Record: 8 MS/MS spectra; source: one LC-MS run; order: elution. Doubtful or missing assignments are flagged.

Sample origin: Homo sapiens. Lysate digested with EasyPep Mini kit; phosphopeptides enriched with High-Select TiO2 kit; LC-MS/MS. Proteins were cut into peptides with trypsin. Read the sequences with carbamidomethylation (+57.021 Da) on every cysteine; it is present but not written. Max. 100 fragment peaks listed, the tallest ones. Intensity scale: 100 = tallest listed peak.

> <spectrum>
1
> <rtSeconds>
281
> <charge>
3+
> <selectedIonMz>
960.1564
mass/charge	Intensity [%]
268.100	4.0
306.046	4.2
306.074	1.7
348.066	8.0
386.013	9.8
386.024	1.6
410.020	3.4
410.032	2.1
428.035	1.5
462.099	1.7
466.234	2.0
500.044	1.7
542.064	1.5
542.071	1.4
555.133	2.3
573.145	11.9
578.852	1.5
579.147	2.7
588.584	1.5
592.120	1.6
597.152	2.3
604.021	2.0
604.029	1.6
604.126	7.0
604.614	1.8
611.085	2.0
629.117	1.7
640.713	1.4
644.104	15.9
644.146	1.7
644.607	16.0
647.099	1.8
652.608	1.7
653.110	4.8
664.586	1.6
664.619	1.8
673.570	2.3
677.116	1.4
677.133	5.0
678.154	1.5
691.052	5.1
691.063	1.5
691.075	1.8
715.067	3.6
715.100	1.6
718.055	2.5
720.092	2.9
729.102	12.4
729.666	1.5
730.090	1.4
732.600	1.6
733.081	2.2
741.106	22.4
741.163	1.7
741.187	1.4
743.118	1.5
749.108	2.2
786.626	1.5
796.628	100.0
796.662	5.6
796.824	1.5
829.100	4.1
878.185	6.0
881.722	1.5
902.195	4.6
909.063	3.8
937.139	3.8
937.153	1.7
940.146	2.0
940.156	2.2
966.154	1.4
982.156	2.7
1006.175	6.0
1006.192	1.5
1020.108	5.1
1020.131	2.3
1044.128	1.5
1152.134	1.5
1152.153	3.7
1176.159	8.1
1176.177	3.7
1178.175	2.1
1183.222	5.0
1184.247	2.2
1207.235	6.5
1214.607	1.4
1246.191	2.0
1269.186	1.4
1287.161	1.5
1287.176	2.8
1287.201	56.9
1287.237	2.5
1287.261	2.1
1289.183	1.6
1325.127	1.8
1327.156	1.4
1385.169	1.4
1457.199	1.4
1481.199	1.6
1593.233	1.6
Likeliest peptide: unidentified

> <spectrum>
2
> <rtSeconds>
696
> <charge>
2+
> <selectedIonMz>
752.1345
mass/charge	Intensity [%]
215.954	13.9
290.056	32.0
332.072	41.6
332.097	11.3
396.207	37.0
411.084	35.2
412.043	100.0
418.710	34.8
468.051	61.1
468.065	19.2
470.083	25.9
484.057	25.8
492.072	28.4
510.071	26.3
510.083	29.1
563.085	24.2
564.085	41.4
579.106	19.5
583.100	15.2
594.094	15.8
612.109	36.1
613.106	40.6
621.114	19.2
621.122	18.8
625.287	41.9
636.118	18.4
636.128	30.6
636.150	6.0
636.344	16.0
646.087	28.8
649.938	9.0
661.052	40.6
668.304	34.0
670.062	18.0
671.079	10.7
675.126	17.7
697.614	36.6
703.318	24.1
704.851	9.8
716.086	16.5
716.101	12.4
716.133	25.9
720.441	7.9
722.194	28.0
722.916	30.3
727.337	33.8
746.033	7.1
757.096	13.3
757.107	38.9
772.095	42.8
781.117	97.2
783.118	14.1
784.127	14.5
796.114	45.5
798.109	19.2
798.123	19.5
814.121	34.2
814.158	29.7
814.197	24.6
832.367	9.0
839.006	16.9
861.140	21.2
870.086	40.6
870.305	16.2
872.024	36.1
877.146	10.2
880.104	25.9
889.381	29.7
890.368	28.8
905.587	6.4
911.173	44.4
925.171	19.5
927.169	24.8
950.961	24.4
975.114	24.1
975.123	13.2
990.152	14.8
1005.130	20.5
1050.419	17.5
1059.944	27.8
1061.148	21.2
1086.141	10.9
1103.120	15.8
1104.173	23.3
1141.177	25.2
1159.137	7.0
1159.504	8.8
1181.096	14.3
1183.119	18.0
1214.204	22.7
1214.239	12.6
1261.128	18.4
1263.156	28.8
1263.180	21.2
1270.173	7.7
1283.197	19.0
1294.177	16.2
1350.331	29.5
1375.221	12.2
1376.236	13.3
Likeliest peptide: none found

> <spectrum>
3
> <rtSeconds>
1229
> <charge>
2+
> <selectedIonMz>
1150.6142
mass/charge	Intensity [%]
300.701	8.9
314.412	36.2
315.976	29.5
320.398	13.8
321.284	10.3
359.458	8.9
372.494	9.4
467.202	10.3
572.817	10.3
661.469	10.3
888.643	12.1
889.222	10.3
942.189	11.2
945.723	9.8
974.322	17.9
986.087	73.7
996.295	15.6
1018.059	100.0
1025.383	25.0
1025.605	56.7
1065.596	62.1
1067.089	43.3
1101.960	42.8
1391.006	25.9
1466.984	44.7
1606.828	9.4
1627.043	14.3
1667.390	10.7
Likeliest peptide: no peptide assigned

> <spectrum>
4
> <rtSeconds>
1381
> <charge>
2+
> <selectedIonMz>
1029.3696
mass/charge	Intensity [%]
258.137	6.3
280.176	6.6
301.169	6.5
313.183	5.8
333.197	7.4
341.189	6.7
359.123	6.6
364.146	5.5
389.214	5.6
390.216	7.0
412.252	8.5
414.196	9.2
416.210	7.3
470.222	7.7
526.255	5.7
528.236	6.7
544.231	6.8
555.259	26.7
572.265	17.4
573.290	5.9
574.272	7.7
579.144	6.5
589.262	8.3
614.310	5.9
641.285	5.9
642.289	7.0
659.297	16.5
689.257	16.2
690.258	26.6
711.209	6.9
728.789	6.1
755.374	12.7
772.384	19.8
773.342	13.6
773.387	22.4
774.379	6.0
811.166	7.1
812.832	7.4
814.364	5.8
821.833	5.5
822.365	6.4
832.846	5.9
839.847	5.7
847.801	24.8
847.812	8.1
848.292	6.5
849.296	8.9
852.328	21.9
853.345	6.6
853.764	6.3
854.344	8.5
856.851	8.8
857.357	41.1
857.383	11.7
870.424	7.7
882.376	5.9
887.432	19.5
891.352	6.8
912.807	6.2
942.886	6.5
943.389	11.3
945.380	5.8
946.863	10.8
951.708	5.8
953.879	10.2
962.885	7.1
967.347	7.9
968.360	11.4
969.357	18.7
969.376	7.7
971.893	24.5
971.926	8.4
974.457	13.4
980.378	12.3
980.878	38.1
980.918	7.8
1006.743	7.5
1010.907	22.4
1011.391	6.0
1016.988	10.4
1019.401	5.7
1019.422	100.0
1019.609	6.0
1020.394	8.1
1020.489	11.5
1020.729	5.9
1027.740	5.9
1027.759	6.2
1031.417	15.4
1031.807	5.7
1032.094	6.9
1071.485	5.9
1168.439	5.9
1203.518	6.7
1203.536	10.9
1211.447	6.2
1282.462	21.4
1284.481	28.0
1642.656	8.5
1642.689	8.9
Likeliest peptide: not identified

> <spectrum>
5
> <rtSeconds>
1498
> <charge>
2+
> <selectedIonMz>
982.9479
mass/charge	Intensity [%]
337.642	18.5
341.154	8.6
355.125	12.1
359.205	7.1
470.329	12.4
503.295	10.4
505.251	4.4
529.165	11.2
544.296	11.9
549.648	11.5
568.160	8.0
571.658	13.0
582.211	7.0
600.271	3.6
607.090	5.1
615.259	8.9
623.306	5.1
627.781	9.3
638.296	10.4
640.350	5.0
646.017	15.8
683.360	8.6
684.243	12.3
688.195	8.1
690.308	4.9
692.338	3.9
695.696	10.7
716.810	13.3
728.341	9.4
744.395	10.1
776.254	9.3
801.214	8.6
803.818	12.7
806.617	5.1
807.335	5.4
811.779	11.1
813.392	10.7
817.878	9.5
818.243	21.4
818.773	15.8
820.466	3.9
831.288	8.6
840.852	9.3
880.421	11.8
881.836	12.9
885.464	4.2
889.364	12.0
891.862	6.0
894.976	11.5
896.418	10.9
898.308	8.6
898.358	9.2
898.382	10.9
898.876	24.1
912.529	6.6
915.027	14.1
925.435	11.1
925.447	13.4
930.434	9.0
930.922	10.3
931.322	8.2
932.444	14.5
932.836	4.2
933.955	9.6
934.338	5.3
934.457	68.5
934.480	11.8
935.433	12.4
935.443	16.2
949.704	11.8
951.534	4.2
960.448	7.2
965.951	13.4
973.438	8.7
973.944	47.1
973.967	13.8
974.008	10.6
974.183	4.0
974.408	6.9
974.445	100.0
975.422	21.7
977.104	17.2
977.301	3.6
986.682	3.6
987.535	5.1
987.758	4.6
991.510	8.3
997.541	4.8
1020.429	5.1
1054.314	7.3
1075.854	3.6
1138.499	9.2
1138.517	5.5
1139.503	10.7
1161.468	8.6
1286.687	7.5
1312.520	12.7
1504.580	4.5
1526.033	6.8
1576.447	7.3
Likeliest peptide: no reliable match

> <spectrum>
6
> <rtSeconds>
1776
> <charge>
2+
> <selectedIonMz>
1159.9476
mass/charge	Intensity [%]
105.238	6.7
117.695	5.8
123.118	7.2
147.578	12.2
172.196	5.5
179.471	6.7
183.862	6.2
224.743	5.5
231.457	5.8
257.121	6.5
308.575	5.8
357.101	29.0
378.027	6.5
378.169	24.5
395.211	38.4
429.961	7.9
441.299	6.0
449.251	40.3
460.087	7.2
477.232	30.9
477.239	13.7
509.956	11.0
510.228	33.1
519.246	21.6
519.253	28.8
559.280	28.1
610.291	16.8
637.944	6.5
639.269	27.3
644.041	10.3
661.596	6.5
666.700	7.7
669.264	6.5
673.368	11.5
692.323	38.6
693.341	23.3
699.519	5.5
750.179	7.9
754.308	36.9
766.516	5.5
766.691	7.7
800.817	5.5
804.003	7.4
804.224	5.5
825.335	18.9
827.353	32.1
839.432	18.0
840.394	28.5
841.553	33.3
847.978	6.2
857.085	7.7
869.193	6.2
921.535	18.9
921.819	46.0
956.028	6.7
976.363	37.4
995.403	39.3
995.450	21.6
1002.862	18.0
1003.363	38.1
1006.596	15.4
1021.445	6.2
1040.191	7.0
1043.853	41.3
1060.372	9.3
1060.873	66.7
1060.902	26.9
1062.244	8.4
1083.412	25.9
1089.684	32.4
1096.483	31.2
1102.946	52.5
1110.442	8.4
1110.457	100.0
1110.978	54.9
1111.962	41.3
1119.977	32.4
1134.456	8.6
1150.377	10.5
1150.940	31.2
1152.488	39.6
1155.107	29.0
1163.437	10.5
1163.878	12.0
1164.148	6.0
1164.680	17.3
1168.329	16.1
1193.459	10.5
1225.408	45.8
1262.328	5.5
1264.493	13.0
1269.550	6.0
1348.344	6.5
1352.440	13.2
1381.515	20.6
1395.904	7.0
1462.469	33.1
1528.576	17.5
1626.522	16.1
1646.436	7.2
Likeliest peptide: unknown

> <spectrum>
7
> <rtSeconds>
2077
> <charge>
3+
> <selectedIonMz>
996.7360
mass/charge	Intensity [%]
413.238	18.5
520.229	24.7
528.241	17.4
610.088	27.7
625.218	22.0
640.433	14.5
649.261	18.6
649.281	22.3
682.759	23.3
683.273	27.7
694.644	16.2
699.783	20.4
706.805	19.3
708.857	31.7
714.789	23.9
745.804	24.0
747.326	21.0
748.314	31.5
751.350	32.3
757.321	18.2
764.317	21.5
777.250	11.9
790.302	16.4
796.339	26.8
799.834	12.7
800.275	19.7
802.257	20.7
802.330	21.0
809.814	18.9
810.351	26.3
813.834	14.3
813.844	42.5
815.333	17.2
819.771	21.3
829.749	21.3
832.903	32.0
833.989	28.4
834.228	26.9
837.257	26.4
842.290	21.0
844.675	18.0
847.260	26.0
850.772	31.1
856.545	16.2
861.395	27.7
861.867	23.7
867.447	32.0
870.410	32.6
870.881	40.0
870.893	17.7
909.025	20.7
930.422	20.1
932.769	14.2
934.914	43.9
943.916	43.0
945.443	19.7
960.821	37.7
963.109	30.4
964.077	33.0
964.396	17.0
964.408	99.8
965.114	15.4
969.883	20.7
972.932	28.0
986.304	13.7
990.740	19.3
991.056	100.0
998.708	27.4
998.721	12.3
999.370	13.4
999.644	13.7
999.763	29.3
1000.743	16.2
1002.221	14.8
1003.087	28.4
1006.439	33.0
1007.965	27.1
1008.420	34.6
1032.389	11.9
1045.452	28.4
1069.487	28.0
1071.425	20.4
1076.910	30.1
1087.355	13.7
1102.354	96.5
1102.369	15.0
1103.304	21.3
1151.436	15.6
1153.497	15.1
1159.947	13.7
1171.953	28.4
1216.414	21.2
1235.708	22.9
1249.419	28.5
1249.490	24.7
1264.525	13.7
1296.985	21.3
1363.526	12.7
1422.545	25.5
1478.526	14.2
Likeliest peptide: none found

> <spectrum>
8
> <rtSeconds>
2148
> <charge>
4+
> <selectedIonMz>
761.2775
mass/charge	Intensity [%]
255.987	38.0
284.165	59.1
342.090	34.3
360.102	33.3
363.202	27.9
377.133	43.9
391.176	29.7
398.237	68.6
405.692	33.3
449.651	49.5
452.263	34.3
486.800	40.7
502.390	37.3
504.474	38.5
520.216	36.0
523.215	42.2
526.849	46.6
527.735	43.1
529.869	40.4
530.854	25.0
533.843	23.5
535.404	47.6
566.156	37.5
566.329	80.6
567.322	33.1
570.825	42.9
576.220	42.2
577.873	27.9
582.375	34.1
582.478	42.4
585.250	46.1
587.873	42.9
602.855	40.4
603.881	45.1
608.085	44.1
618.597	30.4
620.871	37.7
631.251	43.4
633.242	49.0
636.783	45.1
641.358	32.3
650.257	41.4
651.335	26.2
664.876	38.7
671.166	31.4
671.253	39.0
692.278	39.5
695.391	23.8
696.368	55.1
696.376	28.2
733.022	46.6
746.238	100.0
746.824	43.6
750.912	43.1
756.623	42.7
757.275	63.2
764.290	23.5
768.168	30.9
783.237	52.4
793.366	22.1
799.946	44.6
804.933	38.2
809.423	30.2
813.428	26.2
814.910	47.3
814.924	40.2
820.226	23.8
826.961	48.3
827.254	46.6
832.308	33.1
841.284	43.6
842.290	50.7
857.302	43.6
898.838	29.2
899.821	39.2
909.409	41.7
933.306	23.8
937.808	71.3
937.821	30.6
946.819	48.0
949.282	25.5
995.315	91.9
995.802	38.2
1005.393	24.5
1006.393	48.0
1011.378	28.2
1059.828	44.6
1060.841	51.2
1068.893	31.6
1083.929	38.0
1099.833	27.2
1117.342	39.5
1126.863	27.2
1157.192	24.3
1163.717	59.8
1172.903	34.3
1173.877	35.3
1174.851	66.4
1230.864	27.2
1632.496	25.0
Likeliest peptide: none found